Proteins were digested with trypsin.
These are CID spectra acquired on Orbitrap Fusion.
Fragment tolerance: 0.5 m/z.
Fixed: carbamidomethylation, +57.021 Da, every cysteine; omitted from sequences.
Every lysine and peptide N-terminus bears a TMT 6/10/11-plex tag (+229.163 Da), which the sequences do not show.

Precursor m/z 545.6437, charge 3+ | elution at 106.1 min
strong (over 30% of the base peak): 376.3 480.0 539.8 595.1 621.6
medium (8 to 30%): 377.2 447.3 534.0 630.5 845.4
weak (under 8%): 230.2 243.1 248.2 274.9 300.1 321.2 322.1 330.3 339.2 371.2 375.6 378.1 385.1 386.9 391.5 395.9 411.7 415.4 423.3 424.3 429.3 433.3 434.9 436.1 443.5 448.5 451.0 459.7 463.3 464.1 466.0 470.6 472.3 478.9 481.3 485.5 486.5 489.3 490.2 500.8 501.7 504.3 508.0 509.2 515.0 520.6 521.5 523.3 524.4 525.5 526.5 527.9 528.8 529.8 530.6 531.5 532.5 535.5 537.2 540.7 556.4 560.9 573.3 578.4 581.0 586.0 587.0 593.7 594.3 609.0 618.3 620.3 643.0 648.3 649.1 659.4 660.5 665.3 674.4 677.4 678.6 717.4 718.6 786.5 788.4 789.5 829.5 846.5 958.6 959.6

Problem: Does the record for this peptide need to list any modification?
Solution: No, none to report.

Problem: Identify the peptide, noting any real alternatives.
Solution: WSDVAGLETAK (99%)

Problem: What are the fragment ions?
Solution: 376.3 y1; 447.3 y2; 677.4 y4; 618.3 b3; 717.4 b4; 788.4 b5; 845.4 b6; 423.3 b6++; 958.6 b7; 480.0 b7++; 595.1 b9++; 630.5 b10++; 659.4 y4-H2O; 621.6 b10-H2O++; 539.8 parent-H2O+++; 377.2 y1 isotope; 448.5 y2 isotope; 678.6 y4 isotope; 718.6 b4 isotope; 789.5 b5 isotope; 846.5 b6 isotope

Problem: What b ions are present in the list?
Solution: b3, b4, b5, b6, b7, b9 and b10.

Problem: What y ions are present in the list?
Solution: y1, y2 and y4.

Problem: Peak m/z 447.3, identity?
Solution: For m/z 447.3, the assignment is y2: the last 2 residues (AK), charge 1+.

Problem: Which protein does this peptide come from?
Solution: Vacuolar protein sorting-associated protein 4A (PAPYR_3255, A0ABQ8UQ55), residues 127 to 137.